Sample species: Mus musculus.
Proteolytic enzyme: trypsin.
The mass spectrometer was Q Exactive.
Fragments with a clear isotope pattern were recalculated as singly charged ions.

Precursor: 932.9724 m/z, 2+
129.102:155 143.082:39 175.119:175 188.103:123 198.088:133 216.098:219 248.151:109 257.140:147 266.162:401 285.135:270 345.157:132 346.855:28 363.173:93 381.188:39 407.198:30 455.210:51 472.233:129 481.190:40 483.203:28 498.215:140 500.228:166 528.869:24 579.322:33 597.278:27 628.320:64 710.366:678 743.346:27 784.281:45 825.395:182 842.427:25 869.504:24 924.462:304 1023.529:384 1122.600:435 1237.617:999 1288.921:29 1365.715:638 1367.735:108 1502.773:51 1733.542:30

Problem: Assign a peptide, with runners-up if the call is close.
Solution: NTFHKDVVVDLVC(cam)YR
Posterior probability: 0.99
Next best: nothing close

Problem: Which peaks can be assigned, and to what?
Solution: 175.12 (y1) | 498.22 (y3) | 597.28 (y4) | 710.37 (y5) | 825.40 (y6) | 924.46 (y7) | 1023.53 (y8) | 1122.60 (y9) | 1237.62 (y10) | 1365.72 (y11) | 1502.77 (y12) | 216.10 (b2) | 500.23 (b4) | 628.32 (b5) | 743.35 (b6) | 842.43 (b7) | 1367.74 (b12) | 481.19 (y3-NH3) | 198.09 (b2-H2O) | 345.16 (b3-H2O) | 483.20 (b4-NH3) | 188.10 (a2) | 472.23 (a4) | 257.14 (internal FH-CO) | 266.16 (internal HK) | 285.14 (internal FH) | 381.19 (internal HKD)

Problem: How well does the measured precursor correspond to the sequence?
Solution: Calc. m/z 932.9724, error +0.1 ppm.

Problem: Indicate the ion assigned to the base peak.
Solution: At m/z 1237.617 the ion is y10, which denotes the last 10 residues (DVVVDLVCYR), charge 1+.

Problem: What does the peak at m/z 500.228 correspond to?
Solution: At m/z 500.228: b4, corresponding to the first 4 residues (NTFH), charge 1+.